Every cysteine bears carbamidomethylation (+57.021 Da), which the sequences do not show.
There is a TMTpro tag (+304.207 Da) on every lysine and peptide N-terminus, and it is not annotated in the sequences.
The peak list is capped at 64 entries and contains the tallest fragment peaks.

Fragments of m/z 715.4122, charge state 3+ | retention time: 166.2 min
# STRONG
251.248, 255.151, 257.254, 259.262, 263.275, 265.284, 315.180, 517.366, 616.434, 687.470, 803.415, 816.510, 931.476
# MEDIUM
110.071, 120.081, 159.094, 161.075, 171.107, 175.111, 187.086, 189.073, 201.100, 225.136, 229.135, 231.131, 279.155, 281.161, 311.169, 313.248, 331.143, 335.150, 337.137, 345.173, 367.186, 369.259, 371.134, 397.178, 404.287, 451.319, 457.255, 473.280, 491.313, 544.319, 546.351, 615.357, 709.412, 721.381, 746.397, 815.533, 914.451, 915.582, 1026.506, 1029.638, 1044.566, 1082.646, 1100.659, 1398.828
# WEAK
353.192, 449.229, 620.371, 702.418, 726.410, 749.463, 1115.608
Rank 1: VLVAEVNALQGMAAIGQR
Confidence: 99%
Modifications: only the fixed ones | Theoretical neutral mass: 2143.2108 Da | Intensity explained: 39% | Backbone bonds with an ion: 14 of 17 | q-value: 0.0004 | Precursor neutral mass: 2143.215 Da | Order not shown by the fragments: I15-R18
Explained peaks: 331.143: internal GMAA | 404.287: b_1 | 473.280: y_4 | 517.366: b_2 | 544.319: y_5 | 615.357: y_6 | 616.434: b_3 | 687.470: b_4 | 709.412: precursor-18(3+) | 746.397: y_7 | 803.415: y_8 | 816.510: b_5 | 914.451: y_9-17 | 915.582: b_6 | 931.476: y_9 | 1029.638: b_7 | 1044.566: y_10 | 1082.646: b_8-18 | 1100.659: b_8 | 1115.608: y_11 | 1398.828: b_11

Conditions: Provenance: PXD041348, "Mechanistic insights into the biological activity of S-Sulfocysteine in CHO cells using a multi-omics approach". Sampled organism(s): Cricetulus griseus. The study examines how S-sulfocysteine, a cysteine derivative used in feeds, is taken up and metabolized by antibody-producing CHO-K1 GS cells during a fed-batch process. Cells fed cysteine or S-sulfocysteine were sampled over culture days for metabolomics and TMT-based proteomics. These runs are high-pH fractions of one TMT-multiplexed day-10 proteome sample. Digested with trypsin. Recorded on timsTOF Pro.